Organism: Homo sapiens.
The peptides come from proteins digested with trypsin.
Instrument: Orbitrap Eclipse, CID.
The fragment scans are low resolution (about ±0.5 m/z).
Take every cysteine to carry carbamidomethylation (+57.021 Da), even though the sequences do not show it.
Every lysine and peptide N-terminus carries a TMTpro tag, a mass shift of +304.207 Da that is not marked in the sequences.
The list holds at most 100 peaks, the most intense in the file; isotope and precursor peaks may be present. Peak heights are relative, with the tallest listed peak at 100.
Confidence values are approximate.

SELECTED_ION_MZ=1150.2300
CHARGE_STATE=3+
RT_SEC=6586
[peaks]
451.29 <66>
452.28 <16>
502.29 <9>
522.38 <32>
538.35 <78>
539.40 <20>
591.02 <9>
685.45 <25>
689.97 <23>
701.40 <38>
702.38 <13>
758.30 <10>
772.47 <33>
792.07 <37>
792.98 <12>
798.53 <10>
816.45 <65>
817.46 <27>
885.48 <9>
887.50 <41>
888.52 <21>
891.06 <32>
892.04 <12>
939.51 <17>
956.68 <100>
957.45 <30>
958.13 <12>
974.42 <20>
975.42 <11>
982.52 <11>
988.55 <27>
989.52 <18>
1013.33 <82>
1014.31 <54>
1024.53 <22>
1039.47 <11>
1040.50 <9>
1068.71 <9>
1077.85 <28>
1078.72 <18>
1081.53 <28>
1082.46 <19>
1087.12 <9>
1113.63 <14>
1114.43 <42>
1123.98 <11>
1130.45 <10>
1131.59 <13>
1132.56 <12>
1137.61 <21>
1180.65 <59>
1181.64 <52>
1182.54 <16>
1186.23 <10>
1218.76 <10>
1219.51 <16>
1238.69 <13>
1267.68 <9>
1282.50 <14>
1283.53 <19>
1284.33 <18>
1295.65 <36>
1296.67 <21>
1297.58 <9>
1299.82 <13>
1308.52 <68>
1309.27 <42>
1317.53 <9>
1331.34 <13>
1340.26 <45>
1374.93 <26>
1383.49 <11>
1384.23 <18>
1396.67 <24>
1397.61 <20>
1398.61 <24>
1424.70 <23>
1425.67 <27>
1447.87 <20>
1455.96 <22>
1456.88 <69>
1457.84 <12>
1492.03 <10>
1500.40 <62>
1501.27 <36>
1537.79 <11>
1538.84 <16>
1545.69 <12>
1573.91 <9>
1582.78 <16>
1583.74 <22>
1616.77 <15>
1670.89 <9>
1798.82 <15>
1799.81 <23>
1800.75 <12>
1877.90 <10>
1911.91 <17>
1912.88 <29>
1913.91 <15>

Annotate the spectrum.
- y1, 451.29
- y2, 538.35
- y3, 701.40
- y4, 816.45
- y5, 887.50
- y6, 988.55
- y8, 1295.65
- y9, 1424.70
- y10, 1537.79
- b6, 982.52
- b7, 1081.53
- b8, 1180.65
- b9, 1267.68
- b10, 1396.67
- b11, 1582.78
- b11++, 792.07
- b13, 1798.82
- b14, 1911.91
- b14++, 956.68
- b15++, 1013.33
- b16++, 1077.85
- b21++, 1374.93
- b16-H2O++, 1068.71
- y1 13C, 452.28
- y2 13C, 539.40
- y3 13C, 702.38
- y4 13C, 817.46
- y5 13C, 888.52
- y6 13C, 989.52
- b7 13C, 1082.46
- b8 13C, 1181.64
- y8 13C, 1296.67
- b10 13C, 1397.61

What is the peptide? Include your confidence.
{"QVDGDYVVSEWSEIIEFCTADYSK": "99%"}